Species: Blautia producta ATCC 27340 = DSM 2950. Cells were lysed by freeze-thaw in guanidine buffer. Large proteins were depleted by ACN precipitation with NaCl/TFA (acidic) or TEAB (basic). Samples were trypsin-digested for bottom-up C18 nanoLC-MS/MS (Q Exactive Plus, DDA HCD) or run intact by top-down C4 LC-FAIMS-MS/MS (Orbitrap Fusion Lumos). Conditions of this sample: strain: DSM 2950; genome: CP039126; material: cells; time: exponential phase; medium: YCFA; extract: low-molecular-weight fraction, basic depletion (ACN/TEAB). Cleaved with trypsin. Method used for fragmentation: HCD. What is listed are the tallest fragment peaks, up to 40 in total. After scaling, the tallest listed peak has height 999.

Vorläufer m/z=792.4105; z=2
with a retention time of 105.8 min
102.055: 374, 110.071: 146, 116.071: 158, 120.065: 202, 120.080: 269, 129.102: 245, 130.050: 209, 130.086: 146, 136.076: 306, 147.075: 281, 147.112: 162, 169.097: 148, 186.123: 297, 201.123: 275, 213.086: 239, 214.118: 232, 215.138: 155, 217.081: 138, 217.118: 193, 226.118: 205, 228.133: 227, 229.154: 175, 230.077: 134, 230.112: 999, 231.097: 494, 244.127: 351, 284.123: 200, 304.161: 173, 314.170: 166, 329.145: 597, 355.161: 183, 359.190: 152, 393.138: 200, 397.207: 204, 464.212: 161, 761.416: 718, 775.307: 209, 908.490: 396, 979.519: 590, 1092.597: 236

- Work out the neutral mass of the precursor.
  Evaluating 2 × (m/z − 1.00728) gives 1582.806 Da.

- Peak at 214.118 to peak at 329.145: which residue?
  Here the gap is 115.027, a match for aspartate (D) with its residue mass of 115.027.

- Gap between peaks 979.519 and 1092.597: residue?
  The gap equals 113.078 and corresponds to leucine or isoleucine (L/I), which has a residue mass of 113.084.

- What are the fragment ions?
  147.112 = y1 +K | 761.416 = y6 | 908.490 = y7 +F | 979.519 = y8 +A | 1092.597 = y9 +I | 214.118 = b2 +VN | 329.145 = b3 +D | 129.102 = y1-H2O | 130.086 = y1-NH3 | 186.123 = a2 | 355.161 = internal-PQE | 393.138 = internal-NDY | 102.055 = imm. E | 120.080 = imm. F | 136.076 = imm. Y

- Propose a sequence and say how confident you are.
  VNDYIAFPQEFLK
Match confidence: 0.99